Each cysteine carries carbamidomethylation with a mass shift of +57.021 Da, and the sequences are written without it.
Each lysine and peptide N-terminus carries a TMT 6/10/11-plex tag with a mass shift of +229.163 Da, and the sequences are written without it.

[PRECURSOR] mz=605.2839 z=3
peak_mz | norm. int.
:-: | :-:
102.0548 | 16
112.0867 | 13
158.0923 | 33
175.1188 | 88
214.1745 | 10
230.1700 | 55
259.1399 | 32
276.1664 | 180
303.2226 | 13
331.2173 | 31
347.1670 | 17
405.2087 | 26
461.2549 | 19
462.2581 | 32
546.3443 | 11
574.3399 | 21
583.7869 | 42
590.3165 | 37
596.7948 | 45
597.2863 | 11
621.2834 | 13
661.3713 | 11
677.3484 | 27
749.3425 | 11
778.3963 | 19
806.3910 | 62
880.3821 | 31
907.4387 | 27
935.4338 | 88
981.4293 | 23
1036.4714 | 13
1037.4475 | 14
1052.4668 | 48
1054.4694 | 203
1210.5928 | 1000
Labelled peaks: y1 = 175.1188, y3 = 347.1670, b3 = 461.2549, b4 = 574.3399, b5 = 661.3713, y1-NH3 = 158.0923, a4 = 546.3443, imm(R-NH3) = 112.0867, tag ion = 230.1700
Peptide: SSGISSQNSSTSDGDR - fairly confident
Modifications: only the fixed ones
Error: +0.6 ppm
Matched intensity: 12%
Protein's organism: Homo sapiens

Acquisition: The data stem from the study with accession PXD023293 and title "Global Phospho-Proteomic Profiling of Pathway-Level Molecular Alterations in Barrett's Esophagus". The analysed material came from Homo sapiens. Biopsies lysed in 8 M urea, homogenized, reduced/alkylated, trypsin digested, TMT-11plex labelled and pooled; offline reverse-phase fractionation (discovery cohort); TiO2 phosphopeptide enrichment; Easy nLC 1200 nanoflow LC on Q Exactive HF-X, HCD; MaxQuant search. Sample conditions: material: esophageal biopsy; multiplexed: Barrett's esophagus, paired adjacent normal and non-Barrett's control biopsies. Digestion enzyme: trypsin. The peptides were measured on Q Exactive HF-X. Multiply charged fragments may be listed at their singly charged m/z, since the data were charge-deconvoluted.